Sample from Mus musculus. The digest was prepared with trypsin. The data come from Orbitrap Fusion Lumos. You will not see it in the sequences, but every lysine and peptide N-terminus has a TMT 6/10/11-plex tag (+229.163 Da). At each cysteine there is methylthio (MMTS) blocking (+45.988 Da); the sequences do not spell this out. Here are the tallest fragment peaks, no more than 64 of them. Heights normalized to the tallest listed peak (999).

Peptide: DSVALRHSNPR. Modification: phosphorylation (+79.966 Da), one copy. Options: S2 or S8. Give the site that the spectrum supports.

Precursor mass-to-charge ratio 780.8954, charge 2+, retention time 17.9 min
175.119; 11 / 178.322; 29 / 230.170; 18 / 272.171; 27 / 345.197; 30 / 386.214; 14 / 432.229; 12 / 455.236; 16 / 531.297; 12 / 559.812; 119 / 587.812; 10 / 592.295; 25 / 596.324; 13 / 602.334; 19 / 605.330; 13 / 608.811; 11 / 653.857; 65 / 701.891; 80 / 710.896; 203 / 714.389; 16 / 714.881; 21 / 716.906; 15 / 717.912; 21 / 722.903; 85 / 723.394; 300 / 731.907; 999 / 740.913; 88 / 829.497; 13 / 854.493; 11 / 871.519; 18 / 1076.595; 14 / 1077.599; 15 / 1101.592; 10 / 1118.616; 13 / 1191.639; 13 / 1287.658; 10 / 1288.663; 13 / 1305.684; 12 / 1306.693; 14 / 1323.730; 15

The modified site is S8, giving DSVALRHS[Phospho]NPR. It is S8, and not S2, that fits b2 at 432.229, b4 at 602.334 and b6 at 871.519.

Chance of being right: 99%
Matched peaks: 175.12 [y1]; 230.17 [cleaved tag]; 272.17 [y2]; 345.20 [b1]; 386.21 [y3]; 432.23 [b2]; 455.24 [y4-H3PO4]; 531.30 [b3]; 559.81 [y10-H3PO4(2+)]; 592.30 [y5-H3PO4]; 596.32 [b9-H3PO4(2+)]; 602.33 [b4]; 731.91 [precursor-H3PO4(2+)]; 854.49 [b6-NH3]; 871.52 [b6]; 1077.60 [b8-H3PO4]; 1118.62 [y10-H3PO4]; 1191.64 [b9-H3PO4]